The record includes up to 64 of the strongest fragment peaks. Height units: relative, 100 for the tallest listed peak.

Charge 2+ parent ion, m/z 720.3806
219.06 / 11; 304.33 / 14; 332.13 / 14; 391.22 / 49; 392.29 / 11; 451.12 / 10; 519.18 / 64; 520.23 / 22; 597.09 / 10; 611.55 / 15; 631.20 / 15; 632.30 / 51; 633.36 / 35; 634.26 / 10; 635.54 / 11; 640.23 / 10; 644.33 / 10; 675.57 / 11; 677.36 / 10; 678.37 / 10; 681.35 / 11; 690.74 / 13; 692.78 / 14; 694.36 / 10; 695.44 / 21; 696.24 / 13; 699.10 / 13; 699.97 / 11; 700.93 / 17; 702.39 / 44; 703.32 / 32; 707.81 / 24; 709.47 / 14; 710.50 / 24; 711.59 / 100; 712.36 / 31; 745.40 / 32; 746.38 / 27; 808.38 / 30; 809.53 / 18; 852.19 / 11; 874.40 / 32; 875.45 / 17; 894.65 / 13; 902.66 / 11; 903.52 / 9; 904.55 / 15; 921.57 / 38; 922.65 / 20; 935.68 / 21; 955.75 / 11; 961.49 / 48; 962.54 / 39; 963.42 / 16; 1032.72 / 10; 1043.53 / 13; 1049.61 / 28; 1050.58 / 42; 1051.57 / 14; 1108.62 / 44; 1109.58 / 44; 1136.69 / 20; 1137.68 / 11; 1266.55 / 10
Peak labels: 391.22 -> y3 +SER | 519.18 -> y4 +Q | 632.30 -> y5 +L | 745.40 -> y6 +L | 874.40 -> y7 +E | 961.49 -> y8 +S | 1108.62 -> y9 +F | 611.55 -> y10^2 +I | 219.06 -> b2 +FA | 332.13 -> b3 +I | 695.44 -> b6 +FSE | 808.38 -> b7 +L | 921.57 -> b8 +L | 1049.61 -> b9 +Q | 1136.69 -> b10 +S | 677.36 -> b6-H2O | 304.33 -> a3 or y2 | 711.59 -> parent-H2O^2 | 392.29 -> y3 iso1 | 520.23 -> y4 iso1 | 809.53 -> b7 iso1 | 875.45 -> y7 iso1 | 922.65 -> b8 iso1 | 1137.68 -> b10 iso1
Hits: {"FAIFSELLQSER": "very high, 99%"}
Mods: none
Error: +0.7 ppm
Explained intensity: 50%
From protein: 4-coumarate--CoA ligase (KP509_25G005600, A0A8T2RMJ8)
Location: 197-208
Neutral mass: 1438.747 Da
Order not shown by the fragments: F1-A2, E11-R12

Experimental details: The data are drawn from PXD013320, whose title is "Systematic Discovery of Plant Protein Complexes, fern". Biological source: Ceratopteris richardii. Experimental condition: run type: fraction series; material: frond extract; extract: native extract, size exclusion chromatography. Proteolytic enzyme: trypsin. Spectrometer: Orbitrap Fusion. Low-resolution MS/MS; allow 0.5 m/z on fragment masses.